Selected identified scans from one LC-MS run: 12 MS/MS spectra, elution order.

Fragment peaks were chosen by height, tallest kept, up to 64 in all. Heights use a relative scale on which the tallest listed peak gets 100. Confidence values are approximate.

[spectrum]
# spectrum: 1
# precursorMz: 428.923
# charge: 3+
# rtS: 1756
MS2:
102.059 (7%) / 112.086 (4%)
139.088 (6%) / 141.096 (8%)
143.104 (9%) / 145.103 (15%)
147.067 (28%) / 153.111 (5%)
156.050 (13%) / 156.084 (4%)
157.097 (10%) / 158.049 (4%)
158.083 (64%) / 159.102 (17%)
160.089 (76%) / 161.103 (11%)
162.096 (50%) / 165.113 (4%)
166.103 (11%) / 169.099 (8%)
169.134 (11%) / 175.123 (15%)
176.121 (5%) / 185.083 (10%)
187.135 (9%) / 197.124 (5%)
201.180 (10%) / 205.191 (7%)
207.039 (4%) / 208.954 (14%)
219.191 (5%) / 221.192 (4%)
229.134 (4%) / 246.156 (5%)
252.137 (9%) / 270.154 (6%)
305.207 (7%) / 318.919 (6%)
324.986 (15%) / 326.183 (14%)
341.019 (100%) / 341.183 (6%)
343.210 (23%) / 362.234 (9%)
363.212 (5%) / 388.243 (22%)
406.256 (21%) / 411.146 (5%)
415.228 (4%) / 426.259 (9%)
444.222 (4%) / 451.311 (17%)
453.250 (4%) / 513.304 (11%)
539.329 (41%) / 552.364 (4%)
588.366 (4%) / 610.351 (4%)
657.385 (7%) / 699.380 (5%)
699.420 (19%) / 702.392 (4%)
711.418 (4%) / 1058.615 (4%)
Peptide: (+304.21)-TPATAPVPAR - probable
Modified residues: an iTRAQ 8-plex tag on the N-terminus; Formula: C50[13C]7H97N16[15N]O16; Explained intensity: 15%
Peaks accounted for:
- imm R-NH3, 112.09
- y2-NH3, 229.13
- y2, 246.16
- y3-NH3, 326.18
- y3, 343.21
- b1, 406.26
- y5, 539.33
- b4-H2O, 657.39
- y7, 711.42

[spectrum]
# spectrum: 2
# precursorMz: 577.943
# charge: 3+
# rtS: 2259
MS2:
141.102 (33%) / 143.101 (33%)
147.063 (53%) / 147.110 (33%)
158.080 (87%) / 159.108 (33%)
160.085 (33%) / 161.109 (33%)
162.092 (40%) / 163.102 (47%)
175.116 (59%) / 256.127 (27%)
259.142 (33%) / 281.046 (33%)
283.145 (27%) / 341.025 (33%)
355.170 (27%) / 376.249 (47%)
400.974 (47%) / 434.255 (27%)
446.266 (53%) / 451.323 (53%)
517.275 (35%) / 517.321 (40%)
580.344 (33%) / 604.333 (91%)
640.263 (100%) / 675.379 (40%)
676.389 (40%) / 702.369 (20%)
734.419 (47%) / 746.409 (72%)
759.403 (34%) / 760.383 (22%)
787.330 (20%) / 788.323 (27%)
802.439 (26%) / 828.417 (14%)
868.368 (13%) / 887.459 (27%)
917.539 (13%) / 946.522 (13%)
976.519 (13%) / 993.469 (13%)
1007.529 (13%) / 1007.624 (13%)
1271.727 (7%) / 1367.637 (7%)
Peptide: (+304.21)-C(+45.99)GEM(+15.99)AQAASAAVTR - probable
Modified residues: an iTRAQ 8-plex tag on the N-terminus, methylthio (MMTS) blocking on C1 and oxidation on M4; Formula: C61[13C]7H118N21[15N]O24S3; Explained intensity: 25%
Peaks accounted for:
- y1, 175.12
- y4, 446.27
- y6, 604.33
- b3, 640.26
- y7, 675.38
- y8, 746.41

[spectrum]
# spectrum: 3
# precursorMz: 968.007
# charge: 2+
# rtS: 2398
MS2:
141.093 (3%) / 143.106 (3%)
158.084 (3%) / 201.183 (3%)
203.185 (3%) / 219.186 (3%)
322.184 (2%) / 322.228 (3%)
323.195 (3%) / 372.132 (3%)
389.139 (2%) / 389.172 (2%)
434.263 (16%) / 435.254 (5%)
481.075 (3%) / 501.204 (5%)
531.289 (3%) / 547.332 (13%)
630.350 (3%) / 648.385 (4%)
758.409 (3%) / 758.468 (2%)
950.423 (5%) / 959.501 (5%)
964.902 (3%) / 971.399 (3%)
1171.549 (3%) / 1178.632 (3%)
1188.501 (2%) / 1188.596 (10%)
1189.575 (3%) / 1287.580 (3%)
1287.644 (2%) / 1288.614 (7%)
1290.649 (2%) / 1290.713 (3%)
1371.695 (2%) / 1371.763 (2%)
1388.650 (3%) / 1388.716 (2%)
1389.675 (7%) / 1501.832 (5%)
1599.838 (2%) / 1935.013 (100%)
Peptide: (+304.21)-ELTVSNNDINEAGVR - probable
Modified residues: an iTRAQ 8-plex tag on the N-terminus; Formula: C73[13C]7H135N24[15N]O30; Explained intensity: 57%
Peaks accounted for:
- b1, 434.26
- y5, 531.29
- b2, 547.33
- b3, 648.39
- y7, 758.41
- precursor-NH3++, 959.50
- y11-NH3, 1171.55
- y12, 1287.64
- y13, 1388.65
- precursor, 1935.01

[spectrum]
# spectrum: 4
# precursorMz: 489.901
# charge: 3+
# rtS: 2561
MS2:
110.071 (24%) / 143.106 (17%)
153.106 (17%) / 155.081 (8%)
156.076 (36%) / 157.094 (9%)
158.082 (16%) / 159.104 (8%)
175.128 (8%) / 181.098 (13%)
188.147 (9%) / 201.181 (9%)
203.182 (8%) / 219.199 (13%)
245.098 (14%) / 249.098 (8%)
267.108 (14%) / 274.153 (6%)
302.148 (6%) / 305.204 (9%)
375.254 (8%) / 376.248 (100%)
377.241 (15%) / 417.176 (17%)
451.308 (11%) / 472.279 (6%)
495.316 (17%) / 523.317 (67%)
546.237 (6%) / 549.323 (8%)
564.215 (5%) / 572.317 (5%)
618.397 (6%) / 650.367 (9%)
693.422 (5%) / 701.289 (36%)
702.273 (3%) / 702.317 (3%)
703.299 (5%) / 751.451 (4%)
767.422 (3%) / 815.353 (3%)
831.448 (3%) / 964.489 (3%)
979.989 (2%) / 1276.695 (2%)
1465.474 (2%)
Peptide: (+304.21)-AFPM(+15.99)PGFDEH - probable
Modified residues: an iTRAQ 8-plex tag on the N-terminus and oxidation on M4; Formula: C60[13C]7H94N15[15N]O19S; Explained intensity: 57%
Peaks accounted for:
- imm H, 110.07
- PG internal, 155.08
- y1, 156.08
- PM(+15.99) internal, 245.10
- y2-H2O, 267.11
- PGF internal, 302.15
- b1, 376.25
- PGFD internal, 417.18
- a2, 495.32
- b2, 523.32
- PM(+15.99)PGF internal, 546.24
- y6, 701.29

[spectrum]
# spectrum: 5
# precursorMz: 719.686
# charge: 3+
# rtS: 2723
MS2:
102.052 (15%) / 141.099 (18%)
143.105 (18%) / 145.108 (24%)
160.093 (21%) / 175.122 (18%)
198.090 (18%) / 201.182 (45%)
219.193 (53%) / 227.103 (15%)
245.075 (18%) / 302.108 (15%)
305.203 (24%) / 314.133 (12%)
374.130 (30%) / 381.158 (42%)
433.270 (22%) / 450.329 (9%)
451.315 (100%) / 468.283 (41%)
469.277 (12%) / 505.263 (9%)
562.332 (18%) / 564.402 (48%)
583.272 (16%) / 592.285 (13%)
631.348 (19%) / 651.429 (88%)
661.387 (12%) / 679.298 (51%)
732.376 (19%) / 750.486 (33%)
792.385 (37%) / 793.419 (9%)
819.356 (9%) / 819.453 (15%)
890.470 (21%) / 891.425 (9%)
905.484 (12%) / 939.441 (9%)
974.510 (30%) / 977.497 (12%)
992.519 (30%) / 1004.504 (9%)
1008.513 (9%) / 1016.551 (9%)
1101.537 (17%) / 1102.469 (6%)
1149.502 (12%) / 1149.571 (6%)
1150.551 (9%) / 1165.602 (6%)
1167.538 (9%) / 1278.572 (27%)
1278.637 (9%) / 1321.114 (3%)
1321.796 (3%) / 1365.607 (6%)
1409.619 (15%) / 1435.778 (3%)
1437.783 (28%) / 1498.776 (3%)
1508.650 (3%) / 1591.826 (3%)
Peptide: (+304.21)-QETELSPEM(+15.99)ISSGSWR - probable
Modified residues: an iTRAQ 8-plex tag on the N-terminus and oxidation on M9; Formula: C84[13C]7H145N24[15N]O33S; Explained intensity: 16%
Peaks accounted for:
- y1, 175.12
- b1, 433.27
- y10++, 583.27
- y5, 592.29
- y7, 792.39
- b5, 905.48
- y8, 939.44
- b6-H2O, 974.51
- b6, 992.52
- y10-CH4SO, 1101.54

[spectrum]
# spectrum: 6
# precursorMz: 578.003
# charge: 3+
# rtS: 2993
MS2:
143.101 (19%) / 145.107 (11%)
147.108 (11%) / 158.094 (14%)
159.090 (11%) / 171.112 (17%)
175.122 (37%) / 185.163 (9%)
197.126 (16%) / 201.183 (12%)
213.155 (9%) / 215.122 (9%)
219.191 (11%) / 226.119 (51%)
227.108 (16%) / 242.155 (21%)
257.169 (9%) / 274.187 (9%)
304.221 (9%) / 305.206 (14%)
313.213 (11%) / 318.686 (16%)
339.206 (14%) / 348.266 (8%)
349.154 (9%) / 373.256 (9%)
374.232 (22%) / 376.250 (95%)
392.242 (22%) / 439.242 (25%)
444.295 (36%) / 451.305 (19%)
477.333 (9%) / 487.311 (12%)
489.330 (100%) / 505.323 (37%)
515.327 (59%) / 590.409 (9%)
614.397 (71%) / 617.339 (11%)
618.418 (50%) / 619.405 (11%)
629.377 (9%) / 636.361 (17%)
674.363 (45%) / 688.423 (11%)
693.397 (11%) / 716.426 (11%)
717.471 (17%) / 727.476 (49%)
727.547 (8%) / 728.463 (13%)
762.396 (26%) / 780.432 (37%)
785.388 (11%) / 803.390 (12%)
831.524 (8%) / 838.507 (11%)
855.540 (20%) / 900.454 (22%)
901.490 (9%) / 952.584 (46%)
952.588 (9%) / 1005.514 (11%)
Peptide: (+304.21)-ALM(+15.99)GSPQLVAAVVR - probable
Modified residues: an iTRAQ 8-plex tag on the N-terminus and oxidation on M3; Formula: C69[13C]7H134N21[15N]O21S; Explained intensity: 49%
Peaks accounted for:
- y1-NH3, 158.09
- VA internal, 171.11
- y1, 175.12
- PQ internal, 226.12
- y2, 274.19
- y3, 373.26
- b1, 376.25
- y4, 444.30
- b2, 489.33
- y5, 515.33
- y6, 614.40
- b3, 636.36
- b4, 693.40
- b5-CH4SO, 716.43
- y7, 727.48
- b5, 780.43
- y8-NH3, 838.51
- y8, 855.54
- y9, 952.59
- b7, 1005.51

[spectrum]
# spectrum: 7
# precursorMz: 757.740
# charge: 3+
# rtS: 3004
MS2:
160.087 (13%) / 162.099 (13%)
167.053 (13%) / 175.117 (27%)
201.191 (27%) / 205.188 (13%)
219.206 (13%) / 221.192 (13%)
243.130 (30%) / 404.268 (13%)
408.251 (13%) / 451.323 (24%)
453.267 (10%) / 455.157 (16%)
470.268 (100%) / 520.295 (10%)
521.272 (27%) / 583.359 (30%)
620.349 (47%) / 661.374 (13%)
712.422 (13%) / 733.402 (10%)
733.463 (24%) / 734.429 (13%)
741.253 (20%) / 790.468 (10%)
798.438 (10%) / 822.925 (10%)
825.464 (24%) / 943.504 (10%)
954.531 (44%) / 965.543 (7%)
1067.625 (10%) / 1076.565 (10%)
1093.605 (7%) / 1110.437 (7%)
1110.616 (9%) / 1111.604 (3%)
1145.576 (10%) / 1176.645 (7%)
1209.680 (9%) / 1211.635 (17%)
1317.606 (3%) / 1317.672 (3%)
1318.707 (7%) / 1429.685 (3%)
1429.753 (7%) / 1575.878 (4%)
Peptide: (+304.21)-SEVIGDGNQIEIEIPPTR - probable
Modified residues: an iTRAQ 8-plex tag on the N-terminus; Formula: C91[13C]7H163N26[15N]O34; Explained intensity: 37%
Peaks accounted for:
- y1, 175.12
- y4, 470.27
- y5, 583.36
- b3, 620.35
- b5, 790.47
- y8, 954.53
- y9, 1067.63
- b8, 1076.57
- b10, 1317.67
- b11-NH3, 1429.69

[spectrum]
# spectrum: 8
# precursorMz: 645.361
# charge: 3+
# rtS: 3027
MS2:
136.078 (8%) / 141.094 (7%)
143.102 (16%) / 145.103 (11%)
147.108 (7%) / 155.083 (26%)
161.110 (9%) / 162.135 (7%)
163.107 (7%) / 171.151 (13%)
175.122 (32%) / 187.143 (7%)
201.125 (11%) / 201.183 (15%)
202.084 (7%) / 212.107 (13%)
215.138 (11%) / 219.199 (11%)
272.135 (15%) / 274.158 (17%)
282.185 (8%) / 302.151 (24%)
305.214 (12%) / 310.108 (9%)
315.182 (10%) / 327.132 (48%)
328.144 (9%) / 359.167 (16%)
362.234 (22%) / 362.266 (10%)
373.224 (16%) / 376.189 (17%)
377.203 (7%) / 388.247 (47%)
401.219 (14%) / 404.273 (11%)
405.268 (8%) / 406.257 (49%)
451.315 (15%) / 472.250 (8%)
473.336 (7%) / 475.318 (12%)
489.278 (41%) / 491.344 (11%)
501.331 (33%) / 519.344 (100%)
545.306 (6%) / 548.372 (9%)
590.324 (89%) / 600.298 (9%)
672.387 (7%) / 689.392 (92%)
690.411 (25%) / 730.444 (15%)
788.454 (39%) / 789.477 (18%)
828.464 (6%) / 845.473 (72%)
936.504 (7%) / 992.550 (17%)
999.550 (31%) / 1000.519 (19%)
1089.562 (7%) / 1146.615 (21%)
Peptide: (+304.21)-TIPNDPGFVVTLSNR - secure
Modified residues: an iTRAQ 8-plex tag on the N-terminus; Formula: C79[13C]7H140N23[15N]O26; Explained intensity: 66%
Peaks accounted for:
- PG internal, 155.08
- y1, 175.12
- TL-CO internal, 187.14
- SN internal, 202.08
- TL internal, 215.14
- y2-NH3, 272.14
- PGF internal, 302.15
- intact tag, 305.21
- PND internal, 327.13
- y3-NH3, 359.17
- y3, 376.19
- PGFV internal, 401.22
- b1, 406.26
- y4-NH3, 472.25
- y4, 489.28
- a2, 491.34
- b2-H2O, 501.33
- b2, 519.34
- y10++, 545.31
- y5, 590.32
- y6, 689.39
- b4, 730.44
- y7, 788.45
- b5, 845.47
- y9, 992.55
- b7, 999.55
- b8, 1146.62

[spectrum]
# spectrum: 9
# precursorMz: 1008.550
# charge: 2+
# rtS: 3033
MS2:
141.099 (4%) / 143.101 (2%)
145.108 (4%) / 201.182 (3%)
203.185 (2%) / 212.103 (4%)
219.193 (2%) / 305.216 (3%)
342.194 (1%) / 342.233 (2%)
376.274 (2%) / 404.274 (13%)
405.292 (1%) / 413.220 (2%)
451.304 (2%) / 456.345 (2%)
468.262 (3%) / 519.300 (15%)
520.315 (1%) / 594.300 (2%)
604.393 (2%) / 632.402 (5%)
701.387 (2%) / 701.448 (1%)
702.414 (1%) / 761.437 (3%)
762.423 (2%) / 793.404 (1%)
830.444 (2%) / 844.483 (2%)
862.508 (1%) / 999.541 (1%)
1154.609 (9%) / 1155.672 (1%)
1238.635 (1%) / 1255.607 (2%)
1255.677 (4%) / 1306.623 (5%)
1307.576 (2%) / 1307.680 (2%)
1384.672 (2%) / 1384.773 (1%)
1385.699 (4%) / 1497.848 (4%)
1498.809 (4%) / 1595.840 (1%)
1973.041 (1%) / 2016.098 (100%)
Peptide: (+304.21)-VDIETPNLEGTLTGPR - probable
Modified residues: an iTRAQ 8-plex tag on the N-terminus; Formula: C80[13C]7H146N23[15N]O30; Explained intensity: 68%
Peaks accounted for:
- b1, 404.27
- y4-NH3, 413.22
- b2, 519.30
- a3, 604.39
- b3, 632.40
- y7, 701.39
- b4, 761.44
- y8, 830.44
- b5-H2O, 844.48
- precursor-H2O++, 999.54
- y11, 1154.61
- y12-NH3, 1238.64
- y12, 1255.68
- precursor, 2016.10

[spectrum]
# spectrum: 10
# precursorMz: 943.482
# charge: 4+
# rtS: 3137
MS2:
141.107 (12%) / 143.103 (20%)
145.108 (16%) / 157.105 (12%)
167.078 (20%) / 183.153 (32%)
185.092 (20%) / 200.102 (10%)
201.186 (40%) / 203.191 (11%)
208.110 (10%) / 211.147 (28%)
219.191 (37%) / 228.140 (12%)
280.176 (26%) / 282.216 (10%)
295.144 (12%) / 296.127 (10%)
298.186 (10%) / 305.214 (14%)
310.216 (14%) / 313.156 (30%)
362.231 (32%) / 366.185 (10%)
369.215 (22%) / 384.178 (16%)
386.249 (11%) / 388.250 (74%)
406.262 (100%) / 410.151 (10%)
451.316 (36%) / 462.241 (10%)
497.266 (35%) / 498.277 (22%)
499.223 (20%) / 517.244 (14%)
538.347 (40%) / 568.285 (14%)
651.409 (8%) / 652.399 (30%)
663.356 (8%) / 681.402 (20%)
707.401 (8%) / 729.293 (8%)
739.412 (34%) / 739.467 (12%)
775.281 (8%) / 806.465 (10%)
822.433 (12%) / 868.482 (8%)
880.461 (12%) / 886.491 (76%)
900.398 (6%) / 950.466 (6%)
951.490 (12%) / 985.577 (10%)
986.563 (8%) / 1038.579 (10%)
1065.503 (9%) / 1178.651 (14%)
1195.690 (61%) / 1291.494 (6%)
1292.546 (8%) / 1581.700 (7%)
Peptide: (+304.21)-TPSTMENDSSNLDPSQAPSLAQPLVFSNSK(+304.21) - probable
Modified residues: an iTRAQ 8-plex tag on the N-terminus and an iTRAQ 8-plex tag on K30; Formula: C147[13C]14H260N42[15N]2O57S; Explained intensity: 37%
Peaks accounted for:
- intact tag, 305.21
- APSL internal, 369.22
- b1, 406.26
- y1, 451.32
- y2, 538.35
- y3, 652.40
- y4, 739.41
- b5, 822.43
- y5-H2O, 868.48
- y5, 886.49
- b6, 951.49
- y6, 985.58
- b7, 1065.50
- y8-NH3, 1178.65
- y8, 1195.69

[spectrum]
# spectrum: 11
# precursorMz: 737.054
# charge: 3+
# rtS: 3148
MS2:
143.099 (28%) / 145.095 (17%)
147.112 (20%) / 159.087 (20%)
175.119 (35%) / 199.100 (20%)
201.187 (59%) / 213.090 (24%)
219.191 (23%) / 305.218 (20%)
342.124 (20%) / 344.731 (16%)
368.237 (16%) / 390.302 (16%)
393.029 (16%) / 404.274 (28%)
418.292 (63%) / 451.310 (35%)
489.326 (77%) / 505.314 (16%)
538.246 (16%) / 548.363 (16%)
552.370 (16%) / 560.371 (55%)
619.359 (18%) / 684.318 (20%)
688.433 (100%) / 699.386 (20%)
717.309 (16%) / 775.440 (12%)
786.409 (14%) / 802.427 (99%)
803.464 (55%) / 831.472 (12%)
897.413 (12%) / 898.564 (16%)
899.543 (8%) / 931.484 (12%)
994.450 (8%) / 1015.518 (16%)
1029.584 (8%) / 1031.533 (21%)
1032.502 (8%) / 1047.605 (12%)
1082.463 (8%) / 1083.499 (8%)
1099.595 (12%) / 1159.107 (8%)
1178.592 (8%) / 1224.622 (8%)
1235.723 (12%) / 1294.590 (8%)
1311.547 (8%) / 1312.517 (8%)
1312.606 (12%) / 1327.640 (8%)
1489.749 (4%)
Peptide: (+304.21)-LAAQPLC(+45.99)MTQPTASGTLR - probable
Modified residues: an iTRAQ 8-plex tag on the N-terminus and methylthio (MMTS) blocking on C7; Formula: C86[13C]7H161N26[15N]O28S3; Explained intensity: 39%
Peaks accounted for:
- y1, 175.12
- a1, 390.30
- b1, 418.29
- b2, 489.33
- b3, 560.37
- b4, 688.43
- y8, 802.43
- b6, 898.56
- y10, 1031.53
- b8, 1178.59
- y12, 1311.55

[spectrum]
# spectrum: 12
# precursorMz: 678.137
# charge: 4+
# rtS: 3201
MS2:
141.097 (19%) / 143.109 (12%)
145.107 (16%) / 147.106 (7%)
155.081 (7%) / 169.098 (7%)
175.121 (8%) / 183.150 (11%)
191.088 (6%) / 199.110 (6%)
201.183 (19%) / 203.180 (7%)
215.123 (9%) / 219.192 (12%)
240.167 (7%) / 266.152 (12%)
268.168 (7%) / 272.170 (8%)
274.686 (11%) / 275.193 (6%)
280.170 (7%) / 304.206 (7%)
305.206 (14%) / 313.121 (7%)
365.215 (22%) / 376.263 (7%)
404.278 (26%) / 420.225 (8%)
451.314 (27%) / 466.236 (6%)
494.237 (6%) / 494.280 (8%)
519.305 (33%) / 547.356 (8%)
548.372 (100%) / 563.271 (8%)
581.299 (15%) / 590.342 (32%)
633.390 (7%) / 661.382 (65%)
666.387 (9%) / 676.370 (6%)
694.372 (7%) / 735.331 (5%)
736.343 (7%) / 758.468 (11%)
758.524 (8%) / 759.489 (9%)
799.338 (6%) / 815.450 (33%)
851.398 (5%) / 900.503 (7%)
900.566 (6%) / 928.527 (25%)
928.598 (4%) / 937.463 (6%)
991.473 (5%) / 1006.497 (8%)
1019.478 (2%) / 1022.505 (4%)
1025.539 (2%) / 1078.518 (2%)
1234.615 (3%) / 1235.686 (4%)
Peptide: (+304.21)-VDAAPGIPPAVESIQDSPLPK(+304.21) - probable
Modified residues: an iTRAQ 8-plex tag on the N-terminus and an iTRAQ 8-plex tag on K21; Formula: C108[13C]14H201N29[15N]2O37; Explained intensity: 49%
Peaks accounted for:
- PG internal, 155.08
- AP internal, 169.10
- y2++, 274.69
- PGIP internal, 365.22
- b1, 404.28
- y1, 451.31
- b2, 519.31
- y2, 548.37
- b3, 590.34
- b4, 661.38
- b6, 815.45
- b7, 928.53

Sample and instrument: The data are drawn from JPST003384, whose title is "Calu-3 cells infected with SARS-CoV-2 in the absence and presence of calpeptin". Organism of origin: Homo sapiens. Sample details: strain: Calu-3; material: cells. Proteolysis: trypsin. Instrument used: TripleTOF 5600.